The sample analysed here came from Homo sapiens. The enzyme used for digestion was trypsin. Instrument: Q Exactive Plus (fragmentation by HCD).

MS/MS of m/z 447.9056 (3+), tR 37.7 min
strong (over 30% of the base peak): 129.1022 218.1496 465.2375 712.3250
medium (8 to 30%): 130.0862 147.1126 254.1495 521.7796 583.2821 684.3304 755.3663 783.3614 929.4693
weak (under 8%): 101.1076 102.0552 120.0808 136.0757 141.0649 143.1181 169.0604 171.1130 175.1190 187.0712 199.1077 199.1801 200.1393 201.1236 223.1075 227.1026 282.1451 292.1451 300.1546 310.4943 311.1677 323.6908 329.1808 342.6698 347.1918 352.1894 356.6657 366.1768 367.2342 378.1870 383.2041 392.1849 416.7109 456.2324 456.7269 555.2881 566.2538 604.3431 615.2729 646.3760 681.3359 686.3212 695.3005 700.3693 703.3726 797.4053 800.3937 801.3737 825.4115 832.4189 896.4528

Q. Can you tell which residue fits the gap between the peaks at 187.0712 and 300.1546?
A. The observed gap, 113.0834, agrees with the residue mass of leucine or isoleucine (L/I), 113.0841.

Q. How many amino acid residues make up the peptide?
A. The peptide is 12 residues long.

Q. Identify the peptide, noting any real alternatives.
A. EGILPERAEEAK
Confidence: 99%

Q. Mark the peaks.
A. y8^2 465.2375 | int. PERAEE 712.3250 | y1-18 129.1022 | y2 218.1496 | y1 147.1126 | y1-17 130.0862 | y9^2 521.7796 | int. PERAE 583.2821 | y8 929.4693 | b2-18 169.0604 | a1 102.0552 | y8-17^2 456.7269 | y2-18 200.1393 | y8-18^2 456.2324 | b3-18 282.1451 | int. GI-28 143.1181 | y7^2 416.7109 | b2 187.0712 | y3-18 329.1808 | y7 832.4189 | int. PER 383.2041 | y6 703.3726 | y6^2 352.1894 | y2-17 201.1236 | b3 300.1546 | int. PE 227.1026 | y3 347.1918 | imm. K 101.1076 | int. PE-28 199.1077 | int. GI 171.1130

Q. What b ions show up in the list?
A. b2 and b3.

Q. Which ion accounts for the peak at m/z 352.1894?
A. m/z 352.1894 represents y6^2, namely the last 6 residues (RAEEAK), charge 2+.